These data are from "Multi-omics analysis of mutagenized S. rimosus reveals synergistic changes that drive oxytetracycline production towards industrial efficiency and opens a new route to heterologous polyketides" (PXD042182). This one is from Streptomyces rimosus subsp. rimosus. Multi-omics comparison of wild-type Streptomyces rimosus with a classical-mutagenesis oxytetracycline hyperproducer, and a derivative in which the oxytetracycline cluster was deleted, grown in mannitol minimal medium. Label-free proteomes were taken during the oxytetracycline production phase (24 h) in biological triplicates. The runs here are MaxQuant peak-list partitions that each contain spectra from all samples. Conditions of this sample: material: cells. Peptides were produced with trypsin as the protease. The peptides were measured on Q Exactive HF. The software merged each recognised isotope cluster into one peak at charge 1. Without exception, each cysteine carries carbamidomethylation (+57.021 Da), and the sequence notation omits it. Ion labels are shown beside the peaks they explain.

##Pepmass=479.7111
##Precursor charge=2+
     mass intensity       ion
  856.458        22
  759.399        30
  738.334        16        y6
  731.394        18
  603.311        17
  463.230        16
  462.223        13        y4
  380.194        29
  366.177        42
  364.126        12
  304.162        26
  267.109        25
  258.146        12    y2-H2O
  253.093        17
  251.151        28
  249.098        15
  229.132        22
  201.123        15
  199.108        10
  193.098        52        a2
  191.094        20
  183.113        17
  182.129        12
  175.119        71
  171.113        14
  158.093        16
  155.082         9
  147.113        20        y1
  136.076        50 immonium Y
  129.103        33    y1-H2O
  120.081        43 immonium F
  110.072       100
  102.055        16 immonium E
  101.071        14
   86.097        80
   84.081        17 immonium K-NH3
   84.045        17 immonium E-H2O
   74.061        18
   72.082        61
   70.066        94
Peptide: GYFEADEK - 0.90
Modified residues: none
Theoretical neutral mass: 957.4080 Da
Precursor mass error: -0.3 ppm
Share of listed intensity explained: 25%
Protein match: Valine--tRNA ligase (valS, A0ABY3Z8G7)
Species: Streptomyces rimosus
Neutral mass: 957.408 Da
Order not shown by the fragments: G1-Y2, F3-E4, A5-E7